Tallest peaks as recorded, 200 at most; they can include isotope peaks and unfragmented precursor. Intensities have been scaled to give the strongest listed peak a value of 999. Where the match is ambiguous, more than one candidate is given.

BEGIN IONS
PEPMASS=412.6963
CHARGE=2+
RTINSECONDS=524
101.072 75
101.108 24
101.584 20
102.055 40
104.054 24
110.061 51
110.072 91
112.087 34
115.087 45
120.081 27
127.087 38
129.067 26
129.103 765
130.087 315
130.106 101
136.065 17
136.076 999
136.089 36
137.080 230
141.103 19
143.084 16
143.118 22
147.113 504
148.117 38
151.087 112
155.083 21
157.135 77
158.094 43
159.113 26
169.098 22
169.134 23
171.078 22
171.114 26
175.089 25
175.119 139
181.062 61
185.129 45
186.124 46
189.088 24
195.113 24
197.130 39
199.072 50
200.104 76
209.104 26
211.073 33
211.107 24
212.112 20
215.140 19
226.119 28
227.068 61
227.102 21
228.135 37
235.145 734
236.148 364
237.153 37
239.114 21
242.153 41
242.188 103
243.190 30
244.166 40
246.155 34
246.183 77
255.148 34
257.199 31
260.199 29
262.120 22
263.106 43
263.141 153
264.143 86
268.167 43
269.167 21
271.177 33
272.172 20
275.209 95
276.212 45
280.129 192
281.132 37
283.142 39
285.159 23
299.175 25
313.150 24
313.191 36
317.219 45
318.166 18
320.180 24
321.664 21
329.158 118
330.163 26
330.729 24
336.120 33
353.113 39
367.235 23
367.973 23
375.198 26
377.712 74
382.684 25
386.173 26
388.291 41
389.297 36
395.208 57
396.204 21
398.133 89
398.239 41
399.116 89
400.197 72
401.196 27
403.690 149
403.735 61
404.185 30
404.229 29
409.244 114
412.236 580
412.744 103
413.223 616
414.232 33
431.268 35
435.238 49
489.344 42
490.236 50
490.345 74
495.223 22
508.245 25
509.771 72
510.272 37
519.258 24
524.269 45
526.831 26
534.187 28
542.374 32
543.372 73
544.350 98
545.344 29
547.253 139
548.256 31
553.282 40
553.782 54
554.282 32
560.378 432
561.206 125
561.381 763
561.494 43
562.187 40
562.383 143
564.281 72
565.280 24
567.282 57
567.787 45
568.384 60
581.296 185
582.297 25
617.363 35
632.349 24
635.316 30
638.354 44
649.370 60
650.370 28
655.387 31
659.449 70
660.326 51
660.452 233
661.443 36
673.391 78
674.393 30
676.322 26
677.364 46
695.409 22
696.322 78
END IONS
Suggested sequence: QDGDYVK
Conf.: 99%
Molecular formula: C35H53N9O14
Calculated monoisotopic mass: 823.3712 Da
Error: +8.3 ppm
Explained intensity: 30%
Cleavages seen: 6 of 6
Observed mass: 823.378 Da
Interpreted peaks: 147.11 (y1); 246.18 (y2); 409.24 (y3); 524.27 (y4); 581.30 (y5); 696.32 (y6); 129.10 (y1-H2O); 130.09 (y1-NH3); 227.07 (b2-NH3); 398.13 (b4-H2O); 399.12 (b4-NH3); 561.21 (b5-H2O); 562.19 (b5-NH3); 101.07 (a1); 403.69 (precursor-H2O++); 404.19 (precursor-NH3++); 336.12 (int(GDY)); 101.11 (immonium K); 136.08 (immonium Y); 130.11 (y1-H2O iso1); 137.08 (immonium Y iso1); 148.12 (y1 iso1); 582.30 (y5 iso1)
Probably mixed in: YVATLKK/2 at m/z 411.76, with 263.14 (b2); 275.21 (y2); 388.29 (y3); 489.34 (y4); 560.38 (y5); 659.45 (y6)

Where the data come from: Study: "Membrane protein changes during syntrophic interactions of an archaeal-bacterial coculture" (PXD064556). Species in the dataset: Nitratidesulfovibrio vulgaris str. Hildenborough and Methanococcus maripaludis S2. Conditions of this sample: material: whole cells; medium: CCMA medium, anaerobic, 37 °C; time: stationary phase. The peptides result from digestion with trypsin. Data were collected with HCD fragmentation on Orbitrap Exploris 480.